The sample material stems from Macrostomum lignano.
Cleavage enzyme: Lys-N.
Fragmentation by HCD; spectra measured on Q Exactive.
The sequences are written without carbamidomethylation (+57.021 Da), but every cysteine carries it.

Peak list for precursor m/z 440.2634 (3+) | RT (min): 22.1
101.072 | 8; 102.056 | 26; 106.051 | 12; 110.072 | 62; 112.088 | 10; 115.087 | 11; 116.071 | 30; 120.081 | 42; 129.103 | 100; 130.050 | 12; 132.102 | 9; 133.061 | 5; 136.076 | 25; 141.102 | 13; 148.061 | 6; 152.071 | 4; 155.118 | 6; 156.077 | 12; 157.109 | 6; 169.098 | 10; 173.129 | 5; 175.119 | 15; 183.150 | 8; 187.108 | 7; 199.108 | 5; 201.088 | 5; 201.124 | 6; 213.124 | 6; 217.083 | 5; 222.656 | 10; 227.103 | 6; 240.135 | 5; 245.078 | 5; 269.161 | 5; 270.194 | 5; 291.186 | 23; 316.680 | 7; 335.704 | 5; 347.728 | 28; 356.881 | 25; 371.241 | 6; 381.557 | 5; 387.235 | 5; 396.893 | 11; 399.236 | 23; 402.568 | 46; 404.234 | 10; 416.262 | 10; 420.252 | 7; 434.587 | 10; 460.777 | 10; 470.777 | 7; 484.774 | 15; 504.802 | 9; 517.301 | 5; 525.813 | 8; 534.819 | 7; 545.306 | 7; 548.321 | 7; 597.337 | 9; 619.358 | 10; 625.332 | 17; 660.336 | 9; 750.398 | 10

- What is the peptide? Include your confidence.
  RLEPELRRHI, very high, 99%

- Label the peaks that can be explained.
  132.102 → y1+
269.161 → y2+
291.186 → y4++
347.728 → y5++
460.777 → y7++
270.194 → b2+
399.236 → b3+
625.332 → b5+
525.813 → b8++
240.135 → b4-NH3++
517.301 → b8-NH3++
371.241 → a3+
597.337 → a5+
434.587 → precursor-NH3+++
102.056 → immonium E
110.072 → immonium H
112.088 → immonium R-NH3

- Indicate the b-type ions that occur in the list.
  b2, b3, b5 and b8.

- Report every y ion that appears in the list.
  y1, y2, y4, y5 and y7.

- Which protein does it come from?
  C2H2-type domain-containing protein (BOX15_Mlig020568g2, A0A267GAR8), residues 1240 to 1249; the same sequence is also encoded elsewhere (other genes: 4).